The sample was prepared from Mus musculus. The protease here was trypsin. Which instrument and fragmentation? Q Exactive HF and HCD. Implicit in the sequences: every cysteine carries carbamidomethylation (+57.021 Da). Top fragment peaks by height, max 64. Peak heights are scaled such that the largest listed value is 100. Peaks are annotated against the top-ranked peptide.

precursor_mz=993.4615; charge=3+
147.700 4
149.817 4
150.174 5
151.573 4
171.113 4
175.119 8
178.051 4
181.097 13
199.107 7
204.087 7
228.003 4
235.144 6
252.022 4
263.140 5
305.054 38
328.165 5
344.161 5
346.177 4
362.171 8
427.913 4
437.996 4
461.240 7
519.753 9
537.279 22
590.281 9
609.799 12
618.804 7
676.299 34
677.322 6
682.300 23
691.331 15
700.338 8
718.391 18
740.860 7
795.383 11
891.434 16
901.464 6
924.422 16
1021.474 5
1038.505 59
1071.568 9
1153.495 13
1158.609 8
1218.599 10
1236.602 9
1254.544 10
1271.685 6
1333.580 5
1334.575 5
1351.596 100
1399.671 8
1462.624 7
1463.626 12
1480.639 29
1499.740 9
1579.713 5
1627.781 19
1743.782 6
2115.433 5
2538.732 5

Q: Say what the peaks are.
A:
| m/z | ion |
|---|---|
| 1351.596 | y11 |
| 1038.505 | b9 |
| 676.299 | y11++ |
| 1480.639 | y12 |
| 682.300 | y5 |
| 537.279 | b5 |
| 1627.781 | b14 |
| 891.434 | b8 |
| 924.422 | y7 |
| 691.331 | b12-H2O++ |
| 1153.495 | y9 |
| 181.097 | int PT-H2O |
| 609.799 | b11-H2O++ |
| 1463.626 | y12-NH3 |
| 795.383 | y6 |
| 1254.544 | y10 |
| 1218.599 | b11-H2O |
| 519.753 | b9++ |
| 590.281 | int PTYVE |
| 1236.602 | b11 |
| 1399.671 | b12 |
| 175.119 | y1 |
| 362.171 | int PTY |
| 700.338 | b12++ |
| 199.107 | int PT |
| 618.804 | b11++ |
| 461.240 | int PTYV |
| 740.860 | b13-H2O++ |
| 1462.624 | y12-H2O |
| 235.144 | int YV-CO |
| 1579.713 | y13 |
| 1334.575 | y11-NH3 |
| 1021.474 | b9-NH3 |
| 344.161 | int PTY-H2O |
| 1333.580 | y11-H2O |
| 328.165 | int FPT-H2O |
| 263.140 | int YV |
| 346.177 | int FPT |
| 171.113 | int PT-CO |

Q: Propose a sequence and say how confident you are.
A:
1. ALSHQPQEFPTYVEPTNDEICEAFR (secure, 99%)